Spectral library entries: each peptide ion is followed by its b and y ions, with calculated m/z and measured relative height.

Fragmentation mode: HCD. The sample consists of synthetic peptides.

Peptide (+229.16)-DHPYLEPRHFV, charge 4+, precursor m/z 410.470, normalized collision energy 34
482.256:100% b2
345.197:89% b1
655.367:28% y5
328.187:24% y5^2
371.690:18% b4^2
619.330:17% b8^2
241.632:13% b2^2
265.155:12% y2
428.232:8% b5^2
118.086:7% y1
290.158:7% b3^2
413.222:7% b8^3
784.410:7% y6
897.494:7% y7
458.909:5% b9^3
530.782:5% y8^2
386.542:4% y9^3
402.214:4% y3
492.753:4% b6^2
687.859:4% b9^2
742.372:4% b4
1060.557:4% y8
449.251:3% y7^2
558.315:3% y4
984.499:3% b6
219.127:2% y5^3
541.279:2% b7^2
579.309:2% b3
855.456:1% b5

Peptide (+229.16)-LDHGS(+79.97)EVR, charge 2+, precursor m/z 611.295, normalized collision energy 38
458.281:100% b2
274.187:98% y2
175.119:52% y1
595.340:15% b3
343.254:12% b1
403.230:8% y3
652.362:6% b4

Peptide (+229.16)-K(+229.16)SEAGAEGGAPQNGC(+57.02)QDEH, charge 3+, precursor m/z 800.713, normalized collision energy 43
623.346:100% b9^2
156.077:82% y1
594.835:45% b8^2
658.864:43% b10^2
466.284:34% b5^2
566.324:34% b7^2
501.803:27% b6^2
402.255:24% b3^2
1245.684:14% b9
285.119:13% y2
400.146:13% y3
437.774:13% b4^2
587.428:12% b1
803.503:10% b3
1316.721:10% b10
931.561:9% b5
745.257:8% y6
1131.641:8% b7
1002.598:7% b6
874.540:6% b4
859.300:5% y7
1084.411:5% y9
337.734:4% b2^2
674.460:4% b2
1188.662:4% b8
294.218:3% b1^2
373.132:3% y6^2
528.205:3% y4
688.236:3% y5
542.709:2% y9^2
707.391:2% b11^2
771.420:2% b12^2
856.952:1% b14^2

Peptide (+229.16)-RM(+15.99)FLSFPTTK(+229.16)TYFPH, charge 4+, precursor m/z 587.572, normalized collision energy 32
253.130:100% y2
699.053:89% b13^3
650.030:81% b12^3
156.077:56% y1
595.676:47% b11^3
561.993:18% b10^3
514.283:15% b6^2
660.861:11% y9^2
731.404:8% b14^3
400.198:6% y3
440.749:6% b5^2
613.334:5% b8^2
440.910:4% y9^3
397.233:3% b4^2
561.811:3% y7^2
562.810:3% b7^2
612.335:3% y8^2
777.911:3% y11^2
893.010:3% b11^2
974.542:3% b12^2
1027.560:3% b6
193.639:1% b1^2
267.157:1% b2^2
734.395:1% y10^2

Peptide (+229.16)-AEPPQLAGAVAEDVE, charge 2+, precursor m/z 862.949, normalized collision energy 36
752.414:100% b5
430.250:64% b2
1064.594:29% b9
865.498:26% b6
936.535:23% b7
527.303:19% b3
301.207:15% b1
993.557:15% b8
247.129:14% y2
148.060:12% y1
1163.662:9% b10
362.156:2% y3
1234.699:2% b11
624.355:1% b4
1478.769:1% b13

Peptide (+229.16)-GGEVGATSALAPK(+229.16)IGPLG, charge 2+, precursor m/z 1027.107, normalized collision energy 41
473.256:100% b3
959.500:43% b9
910.592:40% y7
1072.584:37% b10
629.346:35% b5
572.324:34% b4
700.383:30% b6
888.462:28% b8
1143.621:28% b11
799.469:26% b13^2
801.430:20% b7
344.213:17% b2
287.192:14% b1
286.176:8% y3
981.629:7% y8
343.198:6% y4
813.540:5% y6
856.011:5% b14^2
884.522:3% b15^2
189.123:2% y2
1094.714:2% y9
1252.783:1% y11

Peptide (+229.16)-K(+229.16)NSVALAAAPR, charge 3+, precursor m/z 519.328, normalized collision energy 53
479.808:100% b5^2
394.755:70% b3^2
444.289:69% b4^2
175.119:48% y1
272.172:33% y2
536.350:23% b6^2
351.239:21% b2^2
485.283:17% y5
414.246:15% y4
294.218:10% b1^2
343.209:9% y3
669.404:9% y7
598.367:7% y6
701.471:7% b2
571.869:6% b7^2
788.503:5% b3
958.609:5% b5
768.473:4% y8
887.571:4% b4
587.428:3% b1
855.505:3% y9
969.548:3% y10
607.387:1% b8^2

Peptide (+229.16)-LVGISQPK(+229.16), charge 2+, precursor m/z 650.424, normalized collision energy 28
473.328:100% y2
343.254:60% b1
442.323:49% b2
858.525:47% y6
688.419:44% y4
827.519:41% b6
957.593:40% y7
612.428:38% b4
499.344:21% b3
699.460:16% b5
601.387:13% y3
801.503:7% y5
376.276:5% y1